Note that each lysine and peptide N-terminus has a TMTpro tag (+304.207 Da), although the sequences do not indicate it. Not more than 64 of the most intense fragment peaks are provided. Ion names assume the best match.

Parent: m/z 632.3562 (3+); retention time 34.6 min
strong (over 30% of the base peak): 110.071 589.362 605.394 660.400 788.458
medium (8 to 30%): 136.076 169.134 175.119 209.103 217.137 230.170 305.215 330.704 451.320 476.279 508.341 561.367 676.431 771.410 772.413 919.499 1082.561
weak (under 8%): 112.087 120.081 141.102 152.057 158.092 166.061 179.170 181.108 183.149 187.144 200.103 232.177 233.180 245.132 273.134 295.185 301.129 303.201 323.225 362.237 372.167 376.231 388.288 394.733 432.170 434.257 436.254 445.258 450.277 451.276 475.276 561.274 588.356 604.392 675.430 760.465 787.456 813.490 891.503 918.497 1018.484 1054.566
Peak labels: y1 = 451.32, y2 = 508.34, y3 = 605.39, y3++ = 303.20, y4 = 676.43, y5 = 813.49, b1 = 362.24, b2 = 476.28, b3 = 589.36, b4 = 660.40, b5 = 788.46, b6 = 919.50, b7 = 1082.56, a3 = 561.37, a5 = 760.47, a6 = 891.50, a7 = 1054.57, int(HA-CO) = 181.11, int(AQ) = 200.10, int(HA) = 209.10, int(YH-CO) = 273.13, int(YH) = 301.13, int(YHA) = 372.17, int(MYH) = 432.17, H immonium = 110.07, Y immonium = 136.08, cleaved tag = 305.22
Top candidate: GNIAQMYHAPGK
Reliability: very strong
Mods: only the fixed ones
Formula: C72[13C]14H137N19[15N]4O22S
Error: +4.6 ppm
Intensity explained: 76%
Bonds covered: 11 of 11
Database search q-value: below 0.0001
Protein match: Periodic tryptophan protein 2 homolog (PWP2, Q15269)
Residues: 116-127
Measured neutral mass: 1894.047 Da
Order not shown by the fragments: none

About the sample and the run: The specimen is from Homo sapiens. Experimental condition: strain: LNCaP; material: nuclear lysate. Digest: trypsin. The peptide ions were fragmented by HCD; the mass spectrometer was Orbitrap Exploris 480.